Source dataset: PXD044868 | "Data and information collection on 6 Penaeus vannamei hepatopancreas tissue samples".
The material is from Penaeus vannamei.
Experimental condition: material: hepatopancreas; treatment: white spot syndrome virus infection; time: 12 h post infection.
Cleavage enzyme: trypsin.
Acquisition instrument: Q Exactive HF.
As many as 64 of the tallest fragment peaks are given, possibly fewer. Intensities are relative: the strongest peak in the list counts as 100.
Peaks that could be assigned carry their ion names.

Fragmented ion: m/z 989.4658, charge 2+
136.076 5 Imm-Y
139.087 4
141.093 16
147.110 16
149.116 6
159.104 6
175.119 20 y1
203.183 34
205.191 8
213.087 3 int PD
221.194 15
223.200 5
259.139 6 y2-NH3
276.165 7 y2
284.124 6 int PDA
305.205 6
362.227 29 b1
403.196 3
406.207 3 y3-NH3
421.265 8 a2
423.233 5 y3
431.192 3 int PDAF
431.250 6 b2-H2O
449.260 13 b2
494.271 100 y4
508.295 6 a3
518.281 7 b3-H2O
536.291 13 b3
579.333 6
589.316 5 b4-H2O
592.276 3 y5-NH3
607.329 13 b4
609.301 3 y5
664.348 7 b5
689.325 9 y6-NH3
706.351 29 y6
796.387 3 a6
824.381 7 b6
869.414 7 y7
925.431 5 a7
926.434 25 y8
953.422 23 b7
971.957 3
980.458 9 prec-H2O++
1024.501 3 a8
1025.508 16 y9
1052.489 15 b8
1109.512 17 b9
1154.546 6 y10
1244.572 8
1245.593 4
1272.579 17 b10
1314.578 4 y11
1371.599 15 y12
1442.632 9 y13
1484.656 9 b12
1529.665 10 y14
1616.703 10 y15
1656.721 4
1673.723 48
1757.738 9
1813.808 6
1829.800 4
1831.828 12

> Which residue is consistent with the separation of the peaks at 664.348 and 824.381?
The residue matching the gap of 160.033 is cysteine (C) with carbamidomethylation, residue mass 160.031.

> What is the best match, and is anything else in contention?
(+304.21)-GSSAGC(+57.02)EVGYPDAFTR - almost certain